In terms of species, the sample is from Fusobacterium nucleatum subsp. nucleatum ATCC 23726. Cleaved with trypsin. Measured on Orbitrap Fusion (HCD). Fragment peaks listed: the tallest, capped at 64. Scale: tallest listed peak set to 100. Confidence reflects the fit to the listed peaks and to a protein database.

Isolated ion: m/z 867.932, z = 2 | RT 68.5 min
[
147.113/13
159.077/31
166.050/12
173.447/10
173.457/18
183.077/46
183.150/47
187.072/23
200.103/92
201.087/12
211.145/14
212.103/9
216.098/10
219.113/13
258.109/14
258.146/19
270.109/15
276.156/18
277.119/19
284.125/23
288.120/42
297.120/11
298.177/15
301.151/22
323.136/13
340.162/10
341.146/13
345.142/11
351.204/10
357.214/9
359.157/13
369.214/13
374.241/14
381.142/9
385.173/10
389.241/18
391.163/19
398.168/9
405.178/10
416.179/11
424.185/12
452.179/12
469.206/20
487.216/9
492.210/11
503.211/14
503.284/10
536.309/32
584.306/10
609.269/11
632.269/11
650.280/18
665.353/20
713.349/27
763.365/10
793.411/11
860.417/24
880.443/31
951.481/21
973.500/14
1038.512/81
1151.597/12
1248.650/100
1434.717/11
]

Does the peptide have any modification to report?
No, none to report.

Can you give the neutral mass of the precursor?
1733.849 Da. Working: subtract the proton mass 1.00728 from the m/z, then multiply by 2.

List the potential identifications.
AQTGEPISASQEFIEK
Confidence: 99%

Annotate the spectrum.
y1	147.113
y2	276.156
y3	389.241
y4	536.309
y5	665.353
y6	793.411
y7	880.443
y8	951.481
y9	1038.512
y10	1151.597
y11	1248.650
y13	1434.717
b2	200.103
b3	301.151
b5	487.216
y2-H2O	258.146
b2-NH3	183.077
b3-NH3	284.125
b4-H2O	340.162
b4-NH3	341.146
b5-H2O	469.206
internal TG	159.077
internal PI-CO	183.150
internal GE	187.072
internal PI	211.145
internal SQ	216.098
internal QE	258.109
internal TGE-H2O	270.109
internal EF	277.119
internal TGE	288.120
internal PIS	298.177
internal SQE	345.142
internal PISA	369.214
internal TGEP	385.173
internal QEF	405.178
internal QTGE	416.179
internal SQEF	492.210
internal PISASQ	584.306

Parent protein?
Ion-translocating oxidoreductase complex subunit B (rnfB, D5RF75), residues 114 to 129.

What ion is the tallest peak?
m/z 1248.650 represents y11, namely the last 11 residues (PISASQEFIEK), charge 1+.

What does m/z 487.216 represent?
m/z 487.216 is assigned as b5, that is, the first 5 residues (AQTGE), charge 1+.